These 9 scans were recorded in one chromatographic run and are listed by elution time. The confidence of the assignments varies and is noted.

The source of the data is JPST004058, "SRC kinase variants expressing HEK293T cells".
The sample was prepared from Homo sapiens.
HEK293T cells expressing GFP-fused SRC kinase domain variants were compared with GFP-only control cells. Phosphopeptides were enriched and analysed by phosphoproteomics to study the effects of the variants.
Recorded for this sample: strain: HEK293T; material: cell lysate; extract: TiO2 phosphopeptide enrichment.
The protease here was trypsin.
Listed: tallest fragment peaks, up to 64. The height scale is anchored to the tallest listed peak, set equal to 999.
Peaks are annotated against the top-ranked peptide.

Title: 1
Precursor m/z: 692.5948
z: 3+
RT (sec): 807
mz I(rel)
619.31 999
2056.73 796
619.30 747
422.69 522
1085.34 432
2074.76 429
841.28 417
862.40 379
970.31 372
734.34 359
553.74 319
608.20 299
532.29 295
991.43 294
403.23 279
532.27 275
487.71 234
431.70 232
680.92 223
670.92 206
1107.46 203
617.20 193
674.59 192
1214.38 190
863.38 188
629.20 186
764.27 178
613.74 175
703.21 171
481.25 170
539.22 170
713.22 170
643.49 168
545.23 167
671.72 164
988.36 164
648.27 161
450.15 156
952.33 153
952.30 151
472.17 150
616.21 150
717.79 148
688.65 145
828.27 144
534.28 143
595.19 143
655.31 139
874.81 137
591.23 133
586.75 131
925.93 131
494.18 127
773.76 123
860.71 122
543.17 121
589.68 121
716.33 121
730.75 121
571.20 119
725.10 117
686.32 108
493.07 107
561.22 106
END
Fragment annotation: 403.23 -> y3, 422.69 -> y7-H2O++, 431.70 -> y7++, 487.71 -> y8-NH3++, 494.18 -> b9-H3PO4++, 532.27 -> y4, 543.17 -> b9++, 545.23 -> b5, 553.74 -> y9++, 619.31 -> y5, 671.72 -> b11++, 716.33 -> y6-H2O, 734.34 -> y6, 828.27 -> b14-H2O++, 841.28 -> b7, 862.40 -> y7, 952.30 -> b8-H2O, 970.31 -> b8, 991.43 -> y8, 1085.34 -> b9, 1214.38 -> b10
Rank 1: RGDSES[Phospho]EEDEQDSEEVR
Estimated confidence: highly likely, 95%
Modified residues: phosphorylation on S6; Backbone bonds with an ion: 9 of 16; Organism: Homo sapiens; Residues the ladder does not order: R1-E5, S6-E7, E15-R17

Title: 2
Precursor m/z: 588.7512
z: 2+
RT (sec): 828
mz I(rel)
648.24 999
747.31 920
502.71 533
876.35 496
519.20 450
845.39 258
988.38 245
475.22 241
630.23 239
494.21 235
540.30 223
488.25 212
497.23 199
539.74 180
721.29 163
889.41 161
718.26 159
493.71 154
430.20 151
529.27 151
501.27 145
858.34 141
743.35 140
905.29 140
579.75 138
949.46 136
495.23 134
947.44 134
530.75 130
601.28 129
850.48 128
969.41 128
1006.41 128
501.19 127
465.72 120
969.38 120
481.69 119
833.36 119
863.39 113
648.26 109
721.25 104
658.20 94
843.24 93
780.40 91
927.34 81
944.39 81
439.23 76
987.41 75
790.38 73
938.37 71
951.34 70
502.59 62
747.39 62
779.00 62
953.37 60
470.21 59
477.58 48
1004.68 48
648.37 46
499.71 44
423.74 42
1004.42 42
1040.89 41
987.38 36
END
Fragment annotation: 430.20 -> b4, 493.71 -> y7-H2O++, 501.19 -> y3-H2O, 501.27 -> a5, 502.71 -> y7++, 519.20 -> y3, 529.27 -> b5, 579.75 -> p-H2O++, 630.23 -> y4-H2O, 648.24 -> y4, 747.31 -> y5, 858.34 -> y6-H2O, 876.35 -> y6, 987.38 -> y7-NH3, 1004.42 -> y7
Rank 1: TAQEVETY[Phospho]R
Estimated confidence: almost certain, 99%
Modified residues: phosphorylation on Y8; Backbone bonds with an ion: 5 of 8; Organism: Homo sapiens; Residues the ladder does not order: T1-A2, T7-R9

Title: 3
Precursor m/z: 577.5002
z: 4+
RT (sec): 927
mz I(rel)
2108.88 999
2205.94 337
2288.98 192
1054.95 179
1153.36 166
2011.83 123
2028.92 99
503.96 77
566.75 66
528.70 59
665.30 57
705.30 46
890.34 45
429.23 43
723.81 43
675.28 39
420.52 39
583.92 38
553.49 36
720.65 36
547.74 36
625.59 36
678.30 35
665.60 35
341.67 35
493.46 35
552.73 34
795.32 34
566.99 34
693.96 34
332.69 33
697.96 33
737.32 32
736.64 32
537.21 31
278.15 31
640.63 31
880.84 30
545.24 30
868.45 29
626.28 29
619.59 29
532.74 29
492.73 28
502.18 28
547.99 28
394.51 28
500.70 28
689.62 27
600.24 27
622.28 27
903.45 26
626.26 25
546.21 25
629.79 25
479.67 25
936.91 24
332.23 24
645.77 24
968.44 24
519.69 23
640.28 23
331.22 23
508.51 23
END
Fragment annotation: 278.15 -> b3-H2O, 331.22 -> y2, 429.23 -> y3-NH3, 625.59 -> y14+++, 795.32 -> y12++, 1054.95 -> y16++, 2011.83 -> y15, 2108.88 -> y16, 2205.94 -> y17
Rank 1: TPPHERPY[Phospho]AC[Carbamidomethyl]PVESC[Carbamidomethyl]DRR
Estimated confidence: highly likely, 85%
Other contenders: something else [less likely, 15%]
Modified residues: phosphorylation on Y8, carbamidomethylation on C10 and carbamidomethylation on C15; Backbone bonds with an ion: 6 of 17; Organism: Homo sapiens; Residues the ladder does not order: E5-R6, P7-D16

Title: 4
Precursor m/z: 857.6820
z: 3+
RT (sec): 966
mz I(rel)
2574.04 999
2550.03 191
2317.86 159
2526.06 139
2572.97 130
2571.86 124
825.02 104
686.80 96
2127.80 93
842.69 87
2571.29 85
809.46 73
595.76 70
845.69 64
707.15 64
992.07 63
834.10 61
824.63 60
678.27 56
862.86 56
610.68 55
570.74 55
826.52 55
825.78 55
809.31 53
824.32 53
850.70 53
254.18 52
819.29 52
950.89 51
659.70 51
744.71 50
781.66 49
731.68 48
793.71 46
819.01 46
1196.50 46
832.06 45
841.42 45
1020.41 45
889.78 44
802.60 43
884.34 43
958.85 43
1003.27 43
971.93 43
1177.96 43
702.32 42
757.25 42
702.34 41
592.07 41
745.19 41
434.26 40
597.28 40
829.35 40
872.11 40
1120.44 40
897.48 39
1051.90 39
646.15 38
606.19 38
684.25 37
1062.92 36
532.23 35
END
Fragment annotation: 434.26 -> b4-H3PO4, 532.23 -> b4, 570.74 -> y9++, 702.34 -> y6, 825.02 -> p-H3PO4+++, 829.35 -> b7, 950.89 -> b16-H3PO4++, 1020.41 -> y17++, 2127.80 -> b17, 2317.86 -> y19
Rank 1: RPPT[Phospho]PEAQSEEERS[Phospho]DEEPEAK
Estimated confidence: about even, 55%
Other contenders: RPPT[Phospho]PEAQS[Phospho]EEERSDEEPEAK [less likely, 35%]
Organism: Homo sapiens

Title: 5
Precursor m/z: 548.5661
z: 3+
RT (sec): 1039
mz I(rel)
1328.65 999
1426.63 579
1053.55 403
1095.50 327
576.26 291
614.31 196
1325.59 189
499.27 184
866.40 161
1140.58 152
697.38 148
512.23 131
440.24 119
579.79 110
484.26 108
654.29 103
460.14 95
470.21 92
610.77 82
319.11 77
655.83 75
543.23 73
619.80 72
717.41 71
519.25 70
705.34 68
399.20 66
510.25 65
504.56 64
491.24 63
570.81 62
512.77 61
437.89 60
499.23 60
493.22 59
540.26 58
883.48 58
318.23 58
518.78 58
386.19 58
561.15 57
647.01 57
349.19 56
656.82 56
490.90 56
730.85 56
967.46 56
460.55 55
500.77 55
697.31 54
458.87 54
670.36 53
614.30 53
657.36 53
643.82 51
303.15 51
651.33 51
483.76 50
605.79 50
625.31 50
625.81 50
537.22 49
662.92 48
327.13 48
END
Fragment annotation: 319.11 -> b3, 349.19 -> y6++, 440.24 -> y8-H3PO4++, 483.76 -> y9-H3PO4++, 576.26 -> y10++, 610.77 -> y11-H2O++, 614.31 -> y12-H3PO4++, 654.29 -> y12-H2O++, 697.38 -> y6, 1053.55 -> y10-H3PO4, 1140.58 -> y11-H3PO4, 1325.59 -> y12, 1328.65 -> y13-H3PO4, 1426.63 -> y13
Rank 1: GC[Carbamidomethyl]TSSSSLS[Phospho]PPRGDR
Estimated confidence: highly likely, 95%
Modified residues: carbamidomethylation on C2 and phosphorylation on S9; Backbone bonds with an ion: 4 of 14; Organism: Homo sapiens; Residues the ladder does not order: G1-C2, S6-S9, P10-R15

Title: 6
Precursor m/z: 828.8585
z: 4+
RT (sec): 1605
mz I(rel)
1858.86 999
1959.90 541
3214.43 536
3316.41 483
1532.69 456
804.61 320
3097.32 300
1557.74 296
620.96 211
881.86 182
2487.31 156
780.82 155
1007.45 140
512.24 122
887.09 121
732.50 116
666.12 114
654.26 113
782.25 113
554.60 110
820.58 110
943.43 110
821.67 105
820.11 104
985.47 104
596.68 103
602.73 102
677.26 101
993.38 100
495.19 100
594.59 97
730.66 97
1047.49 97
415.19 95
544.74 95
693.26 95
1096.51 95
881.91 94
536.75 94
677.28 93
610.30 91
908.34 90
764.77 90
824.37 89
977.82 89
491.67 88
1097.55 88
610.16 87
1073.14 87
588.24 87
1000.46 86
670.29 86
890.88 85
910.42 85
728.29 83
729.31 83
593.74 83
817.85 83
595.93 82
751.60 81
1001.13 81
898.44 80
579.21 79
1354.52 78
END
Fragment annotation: 512.24 -> b10-H3PO4++, 536.75 -> y10++, 602.73 -> b11-H2O++, 610.30 -> y11++, 677.26 -> b12++, 824.37 -> p-H2O++++, 881.86 -> b16-H2O++, 898.44 -> y8, 985.47 -> y9, 1096.51 -> y20++, 1532.69 -> y14, 1858.86 -> y17, 1959.90 -> y18
Rank 1: T[Phospho]NSDSALHQSTMTPTQPESFSSGSQDVHQK
Estimated confidence: less likely, 30%
Other contenders: TNS[Phospho]DSALHQSTMTPTQPESFSSGSQDVHQK [less likely, 25%]; TNSDS[Phospho]ALHQSTMTPTQPESFSSGSQDVHQK [less likely, 20%]; TNSDSALHQS[Phospho]TMTPTQPESFSSGSQDVHQK [less likely, 15%]
Organism: Homo sapiens

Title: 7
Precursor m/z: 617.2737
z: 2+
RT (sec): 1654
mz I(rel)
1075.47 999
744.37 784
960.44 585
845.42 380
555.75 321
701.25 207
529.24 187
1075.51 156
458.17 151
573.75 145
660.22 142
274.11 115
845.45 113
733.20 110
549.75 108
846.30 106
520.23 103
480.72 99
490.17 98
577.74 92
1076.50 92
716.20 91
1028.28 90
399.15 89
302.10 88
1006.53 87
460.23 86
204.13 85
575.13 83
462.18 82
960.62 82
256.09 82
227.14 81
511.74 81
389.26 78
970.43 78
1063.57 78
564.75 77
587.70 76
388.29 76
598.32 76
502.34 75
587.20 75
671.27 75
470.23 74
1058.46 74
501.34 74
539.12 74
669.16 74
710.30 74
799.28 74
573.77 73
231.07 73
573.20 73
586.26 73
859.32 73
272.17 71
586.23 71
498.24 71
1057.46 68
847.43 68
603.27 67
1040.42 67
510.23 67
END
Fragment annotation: 256.09 -> b3-H2O, 274.11 -> b3, 302.10 -> ADD internal, 458.17 -> TY[Phospho]L internal, 462.18 -> a5, 480.72 -> y7++, 490.17 -> b5, 501.34 -> y4, 529.24 -> y8-H2O++, 564.75 -> y9-H2O++, 573.20 -> DTY[Phospho]L internal, 573.75 -> y9++, 586.23 -> TY[Phospho]LQ internal, 733.20 -> b6, 744.37 -> y5, 845.42 -> y6, 846.30 -> b7, 960.44 -> y7, 1057.46 -> y8-H2O, 1058.46 -> y8-NH3, 1075.47 -> y8
Rank 1: SADDTY[Phospho]LQLK
Estimated confidence: almost certain, 99%
Modified residues: phosphorylation on Y6; Backbone bonds with an ion: 7 of 9; Organism: Homo sapiens; Residues the ladder does not order: Q8-K10

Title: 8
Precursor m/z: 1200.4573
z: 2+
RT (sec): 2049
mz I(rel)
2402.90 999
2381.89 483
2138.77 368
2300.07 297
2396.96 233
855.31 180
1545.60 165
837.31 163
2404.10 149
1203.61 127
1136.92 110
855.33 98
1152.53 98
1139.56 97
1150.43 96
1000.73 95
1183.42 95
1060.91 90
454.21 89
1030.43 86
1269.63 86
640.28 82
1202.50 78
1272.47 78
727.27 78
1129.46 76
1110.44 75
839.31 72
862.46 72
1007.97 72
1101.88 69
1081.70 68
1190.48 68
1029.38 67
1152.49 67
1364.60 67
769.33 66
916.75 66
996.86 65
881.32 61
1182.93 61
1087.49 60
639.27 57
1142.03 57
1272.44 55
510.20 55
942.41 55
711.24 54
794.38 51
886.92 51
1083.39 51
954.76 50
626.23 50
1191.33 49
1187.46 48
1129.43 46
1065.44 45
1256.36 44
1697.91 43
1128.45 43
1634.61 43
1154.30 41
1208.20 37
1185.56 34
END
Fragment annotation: 510.20 -> b4, 639.27 -> y5, 837.31 -> b7-H2O, 855.31 -> b7, 1029.38 -> b9, 1060.91 -> y17-H2O++, 1110.44 -> b10-H2O, 1128.45 -> b10, 1272.47 -> y9, 1545.60 -> y12, 2138.77 -> y17
Rank 1: NFTM[Oxidation]DTESSVY[Phospho]NFEGEDYR
Estimated confidence: highly likely, 90%
Modified residues: oxidation on M4 and phosphorylation on Y11; Backbone bonds with an ion: 6 of 18; Organism: Homo sapiens; Residues the ladder does not order: N1-F2, T3-M4, D5-E7, Y11-E14, G15-R19

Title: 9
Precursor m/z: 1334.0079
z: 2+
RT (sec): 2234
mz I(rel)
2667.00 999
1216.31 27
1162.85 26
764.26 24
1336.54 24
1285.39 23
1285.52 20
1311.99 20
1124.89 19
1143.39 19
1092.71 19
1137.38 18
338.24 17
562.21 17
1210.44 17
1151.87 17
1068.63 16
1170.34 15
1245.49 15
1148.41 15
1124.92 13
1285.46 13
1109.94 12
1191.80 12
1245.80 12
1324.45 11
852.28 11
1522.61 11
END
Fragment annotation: 562.21 -> b6, 764.26 -> b8, 1148.41 -> y9-NH3, 1522.61 -> y12, 2667.00 -> p
Rank 1: STSGNDDSTS[Phospho]LDLEWEDEEGMNR
Estimated confidence: less likely, 30%
Other contenders: STSGNDDST[Phospho]SLDLEWEDEEGMNR [less likely, 20%]; STSGNDDS[Phospho]TSLDLEWEDEEGMNR [less likely, 10%]; something else [about even, 40%]